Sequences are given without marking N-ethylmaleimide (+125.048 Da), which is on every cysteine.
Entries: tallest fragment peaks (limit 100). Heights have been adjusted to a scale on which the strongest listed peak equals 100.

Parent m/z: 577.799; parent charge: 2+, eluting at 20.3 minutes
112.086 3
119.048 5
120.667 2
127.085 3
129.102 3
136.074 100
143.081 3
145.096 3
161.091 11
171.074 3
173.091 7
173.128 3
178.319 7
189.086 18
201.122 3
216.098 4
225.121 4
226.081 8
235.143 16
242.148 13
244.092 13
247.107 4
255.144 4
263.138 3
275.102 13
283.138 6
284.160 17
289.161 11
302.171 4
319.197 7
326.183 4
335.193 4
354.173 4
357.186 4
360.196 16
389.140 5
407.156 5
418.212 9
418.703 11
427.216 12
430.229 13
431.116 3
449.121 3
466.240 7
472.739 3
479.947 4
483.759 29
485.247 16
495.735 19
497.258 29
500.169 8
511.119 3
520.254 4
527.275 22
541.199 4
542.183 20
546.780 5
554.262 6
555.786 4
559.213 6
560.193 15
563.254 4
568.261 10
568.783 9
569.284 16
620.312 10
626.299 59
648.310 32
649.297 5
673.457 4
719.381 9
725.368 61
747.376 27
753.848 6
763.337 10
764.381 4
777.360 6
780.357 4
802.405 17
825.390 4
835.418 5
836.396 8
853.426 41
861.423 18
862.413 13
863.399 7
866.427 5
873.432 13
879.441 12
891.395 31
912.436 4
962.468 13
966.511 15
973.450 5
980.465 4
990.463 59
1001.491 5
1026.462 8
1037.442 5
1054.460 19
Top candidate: TSLQVEHAGGR [0.99]
Modifications: none; Chemical formula: C47H79N17O17; Calculated mass: 1153.5840 Da; Explained intensity: 36%; Cleavages seen: 8 of 10
Peak identities:
112.09 imm. R-NH3
161.09 a2
171.07 b2-H2O
189.09 b2
284.16 b3-H2O
289.16 y3
302.17 b3
360.20 y4
418.21 y8-H2O^2
418.70 y8-NH3^2
427.22 y8^2
430.23 b4
483.76 y9^2
497.26 y5
527.28 y10^2
569.28 prec-NH3^2
626.30 y6
725.37 y7
835.42 y8-H2O
836.40 y8-NH3
853.43 y8
866.43 b8
962.47 b10-H2O
966.51 y9

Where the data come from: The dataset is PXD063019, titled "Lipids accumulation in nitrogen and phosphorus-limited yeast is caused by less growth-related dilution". Organisms in this study: Yarrowia lipolytica and Rhodotorula toruloides. Conditions of this sample: strain: IFO0880; material: cells; method: label-free data-dependent acquisition, Orbitrap Fusion Lumos. Protein digestion was performed with trypsin. Fragmentation technique: HCD.